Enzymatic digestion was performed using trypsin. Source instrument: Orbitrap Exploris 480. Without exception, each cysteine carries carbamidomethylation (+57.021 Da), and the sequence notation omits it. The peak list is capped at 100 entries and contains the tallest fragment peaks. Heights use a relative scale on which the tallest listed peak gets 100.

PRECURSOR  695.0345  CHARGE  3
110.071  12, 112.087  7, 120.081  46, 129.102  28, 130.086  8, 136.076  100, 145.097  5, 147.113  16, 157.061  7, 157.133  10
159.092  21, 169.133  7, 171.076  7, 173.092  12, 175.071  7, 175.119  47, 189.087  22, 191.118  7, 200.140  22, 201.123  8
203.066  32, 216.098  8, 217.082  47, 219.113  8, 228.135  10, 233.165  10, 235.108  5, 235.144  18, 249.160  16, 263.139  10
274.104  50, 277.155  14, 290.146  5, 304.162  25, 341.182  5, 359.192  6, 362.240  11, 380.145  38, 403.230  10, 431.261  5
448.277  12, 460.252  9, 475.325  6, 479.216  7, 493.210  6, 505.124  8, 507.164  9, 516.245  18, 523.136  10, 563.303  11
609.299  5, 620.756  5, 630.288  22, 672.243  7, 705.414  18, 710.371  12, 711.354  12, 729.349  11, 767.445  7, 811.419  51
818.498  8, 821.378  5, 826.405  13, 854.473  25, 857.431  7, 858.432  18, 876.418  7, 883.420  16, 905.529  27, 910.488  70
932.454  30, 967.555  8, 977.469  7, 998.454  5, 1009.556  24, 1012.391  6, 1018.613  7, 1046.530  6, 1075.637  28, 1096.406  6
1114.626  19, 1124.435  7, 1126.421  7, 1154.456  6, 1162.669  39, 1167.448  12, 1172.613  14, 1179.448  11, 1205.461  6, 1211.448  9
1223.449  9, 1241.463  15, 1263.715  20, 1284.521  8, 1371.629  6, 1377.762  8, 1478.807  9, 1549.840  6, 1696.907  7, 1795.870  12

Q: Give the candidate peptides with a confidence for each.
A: SDAIFATNTSGLSITEISKK [almost certain]

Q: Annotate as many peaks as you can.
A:
- 120.081: F immonium
- 129.102: y1-H2O
- 130.086: y1-NH3
- 147.113: y1
- 175.071: a2
- 203.066: b2
- 274.104: b3
- 359.192: internal-TSGL
- 362.240: y3
- 475.325: y4
- 516.245: b5-H2O
- 705.414: y6
- 818.498: y7
- 905.529: y8
- 1018.613: y9
- 1075.637: y10
- 1162.669: y11
- 1263.715: y12
- 1377.762: y13
- 1478.807: y14
- 1549.840: y15
- 1696.907: y16

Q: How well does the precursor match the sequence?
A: A theoretical m/z of 695.0354 puts the error at -1.3 ppm.